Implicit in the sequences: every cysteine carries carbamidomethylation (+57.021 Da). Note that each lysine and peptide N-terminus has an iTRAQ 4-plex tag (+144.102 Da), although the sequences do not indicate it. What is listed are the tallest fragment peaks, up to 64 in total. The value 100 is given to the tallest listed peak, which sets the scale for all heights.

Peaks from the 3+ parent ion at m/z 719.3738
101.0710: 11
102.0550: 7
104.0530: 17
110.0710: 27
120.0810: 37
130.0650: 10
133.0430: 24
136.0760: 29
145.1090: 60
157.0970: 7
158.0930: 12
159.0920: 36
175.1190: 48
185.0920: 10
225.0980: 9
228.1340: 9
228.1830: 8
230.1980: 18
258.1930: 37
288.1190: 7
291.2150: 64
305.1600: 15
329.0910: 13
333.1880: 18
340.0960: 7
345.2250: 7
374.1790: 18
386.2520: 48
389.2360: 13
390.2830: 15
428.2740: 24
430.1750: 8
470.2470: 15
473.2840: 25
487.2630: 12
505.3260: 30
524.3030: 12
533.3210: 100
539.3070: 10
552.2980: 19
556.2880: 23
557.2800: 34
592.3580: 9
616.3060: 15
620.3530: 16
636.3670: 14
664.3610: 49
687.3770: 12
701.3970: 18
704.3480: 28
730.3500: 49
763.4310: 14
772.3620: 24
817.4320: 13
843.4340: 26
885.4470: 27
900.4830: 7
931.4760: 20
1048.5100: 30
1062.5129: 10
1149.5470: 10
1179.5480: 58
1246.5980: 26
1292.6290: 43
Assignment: NDIENILNWNVMQHK
ID confidence: secure, 99%
Mods: only the fixed ones
Chemical formula: C89[13C]6H150N26[15N]2O27S
Calculated monoisotopic mass: 2155.1088 Da
Error: -4.3 ppm
Bond coverage: 9 of 14
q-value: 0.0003
Taxon: Mus musculus
Precursor neutral mass: 2155.100 Da
Residues the ladder does not order: N1-D2, L7-W9, N10-V11, M12-Q13
Peaks accounted for:
mz,ion
291.2150,y1
428.2740,y2
687.3770,y4
900.4830,y6
374.1790,b2
487.2630,b3
616.3060,b4
730.3500,b5
843.4340,b6
539.3070,y3-NH3
101.0710,immonium Q
102.0550,immonium E
104.0530,immonium M
110.0710,immonium H
159.0920,immonium W
145.1090,tag ion

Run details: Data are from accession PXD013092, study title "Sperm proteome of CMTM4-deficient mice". This one is from Mus musculus. Proteins were digested with trypsin. The instrument in this experiment was Q Exactive.